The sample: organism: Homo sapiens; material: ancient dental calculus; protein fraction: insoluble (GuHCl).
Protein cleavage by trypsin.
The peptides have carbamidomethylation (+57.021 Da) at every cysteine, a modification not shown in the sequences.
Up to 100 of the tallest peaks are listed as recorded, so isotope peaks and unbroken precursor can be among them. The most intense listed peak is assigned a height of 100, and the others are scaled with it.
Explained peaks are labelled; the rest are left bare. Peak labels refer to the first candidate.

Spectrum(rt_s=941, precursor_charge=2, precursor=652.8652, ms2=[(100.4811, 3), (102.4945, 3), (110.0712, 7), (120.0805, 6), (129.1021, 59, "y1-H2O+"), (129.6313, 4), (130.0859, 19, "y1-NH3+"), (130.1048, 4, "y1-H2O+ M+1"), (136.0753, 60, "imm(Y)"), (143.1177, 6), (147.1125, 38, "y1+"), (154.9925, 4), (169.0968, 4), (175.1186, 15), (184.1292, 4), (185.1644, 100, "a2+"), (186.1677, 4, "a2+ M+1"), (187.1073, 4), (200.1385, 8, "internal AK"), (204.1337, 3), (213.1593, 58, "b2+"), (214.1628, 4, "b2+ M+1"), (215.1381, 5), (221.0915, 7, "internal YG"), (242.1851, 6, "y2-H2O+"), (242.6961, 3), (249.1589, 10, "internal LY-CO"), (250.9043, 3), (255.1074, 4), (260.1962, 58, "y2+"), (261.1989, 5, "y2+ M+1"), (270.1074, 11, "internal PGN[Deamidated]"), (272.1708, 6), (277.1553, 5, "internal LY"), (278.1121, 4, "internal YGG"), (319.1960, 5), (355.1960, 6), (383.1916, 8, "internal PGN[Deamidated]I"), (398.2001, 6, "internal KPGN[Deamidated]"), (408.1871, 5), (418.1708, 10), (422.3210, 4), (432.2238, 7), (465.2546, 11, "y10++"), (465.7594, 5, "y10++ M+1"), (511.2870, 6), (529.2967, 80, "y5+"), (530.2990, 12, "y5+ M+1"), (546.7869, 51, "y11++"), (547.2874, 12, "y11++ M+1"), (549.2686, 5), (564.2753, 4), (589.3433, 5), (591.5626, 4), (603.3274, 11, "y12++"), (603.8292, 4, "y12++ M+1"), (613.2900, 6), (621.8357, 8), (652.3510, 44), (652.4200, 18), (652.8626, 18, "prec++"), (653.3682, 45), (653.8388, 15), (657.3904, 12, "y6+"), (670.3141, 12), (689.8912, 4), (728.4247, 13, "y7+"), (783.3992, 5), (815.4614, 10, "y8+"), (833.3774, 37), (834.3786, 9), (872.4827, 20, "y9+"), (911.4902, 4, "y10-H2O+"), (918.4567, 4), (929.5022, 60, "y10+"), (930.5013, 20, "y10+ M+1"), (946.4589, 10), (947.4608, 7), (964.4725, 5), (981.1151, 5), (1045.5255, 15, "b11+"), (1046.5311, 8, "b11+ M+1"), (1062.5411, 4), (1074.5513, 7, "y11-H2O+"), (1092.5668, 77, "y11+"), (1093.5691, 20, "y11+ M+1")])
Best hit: VLYGGSAKPGN[Deamidated]IK
Match probability: 0.98
Modifications: deamidation on N11 | Molecular formula: C59H97N15O18 | Calculated monoisotopic mass: 1303.7136 Da | Precursor mass error: +1.7 ppm | Matched intensity: 71% | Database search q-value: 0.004